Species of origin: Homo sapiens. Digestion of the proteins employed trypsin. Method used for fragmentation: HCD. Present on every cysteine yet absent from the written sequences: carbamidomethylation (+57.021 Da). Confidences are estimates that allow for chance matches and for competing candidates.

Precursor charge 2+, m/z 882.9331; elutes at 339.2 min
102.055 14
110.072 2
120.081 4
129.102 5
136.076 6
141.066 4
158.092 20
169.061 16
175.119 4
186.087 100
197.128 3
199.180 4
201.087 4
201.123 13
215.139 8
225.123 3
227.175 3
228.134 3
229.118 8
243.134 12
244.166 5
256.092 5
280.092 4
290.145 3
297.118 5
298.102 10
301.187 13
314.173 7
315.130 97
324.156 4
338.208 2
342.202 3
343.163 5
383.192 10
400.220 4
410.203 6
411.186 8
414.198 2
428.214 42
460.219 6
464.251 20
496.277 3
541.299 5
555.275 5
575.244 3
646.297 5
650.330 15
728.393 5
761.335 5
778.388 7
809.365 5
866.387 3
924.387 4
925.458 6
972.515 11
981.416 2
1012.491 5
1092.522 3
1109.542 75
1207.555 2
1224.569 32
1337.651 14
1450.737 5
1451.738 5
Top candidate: NAELIDPSFQWYGPK
ID confidence: 99%
Other contenders: none
Molecular formula: C83H117N19O24 | Precursor mass error: -0.1 ppm | Organism: Homo sapiens
Peak identities:
186.087 b2
315.130 b3
1109.542 y9
428.214 b4
1224.569 y10
464.251 y4
158.092 a2
169.061 b2-NH3
650.330 y5
1337.651 y11
102.055 immonium E
201.123 internal ID-CO
301.187 y3
243.134 internal EL
298.102 b3-NH3
229.118 internal ID
411.186 b4-NH3
215.139 internal EL-CO
314.173 internal AEL
778.388 y6
460.219 internal PSFQ
410.203 b4-H2O
925.458 y7
136.076 immonium Y
297.118 b3-H2O
555.275 y9 2+
1012.491 y8
1451.738 y12 13C
244.166 y2
129.102 y1-H2O
646.297 internal PSFQW
1450.737 y12
809.365 internal PSFQWY
541.299 b5
201.087 internal AE
199.180 internal LI-CO
120.081 immonium F
400.220 a4
342.202 internal LID
227.175 internal LI
1092.522 y9-NH3
225.123 internal EL-H2O